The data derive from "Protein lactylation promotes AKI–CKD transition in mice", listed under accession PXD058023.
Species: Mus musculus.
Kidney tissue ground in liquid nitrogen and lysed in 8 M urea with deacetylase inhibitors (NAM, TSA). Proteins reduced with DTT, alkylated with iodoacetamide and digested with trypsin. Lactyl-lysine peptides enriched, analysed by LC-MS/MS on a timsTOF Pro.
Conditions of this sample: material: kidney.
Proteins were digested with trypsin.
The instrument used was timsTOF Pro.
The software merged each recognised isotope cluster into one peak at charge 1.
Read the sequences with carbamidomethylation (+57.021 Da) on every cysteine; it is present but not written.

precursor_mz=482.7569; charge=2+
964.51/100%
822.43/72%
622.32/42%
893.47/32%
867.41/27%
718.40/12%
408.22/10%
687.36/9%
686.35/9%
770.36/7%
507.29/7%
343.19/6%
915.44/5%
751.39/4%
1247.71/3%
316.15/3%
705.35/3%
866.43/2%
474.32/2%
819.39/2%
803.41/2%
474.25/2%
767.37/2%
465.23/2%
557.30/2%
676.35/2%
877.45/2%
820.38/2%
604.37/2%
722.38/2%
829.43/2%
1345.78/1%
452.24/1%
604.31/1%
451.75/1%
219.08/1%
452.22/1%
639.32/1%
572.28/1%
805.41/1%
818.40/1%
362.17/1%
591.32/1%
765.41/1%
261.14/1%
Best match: AAK[+72.0211]DVFNK (75%) or anything else (25%)
Measured neutral mass: 963.499 Da
Marked peaks:
- y3, 408.22
- y4, 507.29
- y5, 622.32
- y6, 822.43
- y7, 893.47
- b3, 343.19
- b5, 557.30
- b7, 818.40
- y5-H2O, 604.31
- y6-NH3, 805.41
- b6-H2O, 686.35
- p, 964.51
- internal K[+72.0211]D, 316.15
- internal DVF, 362.17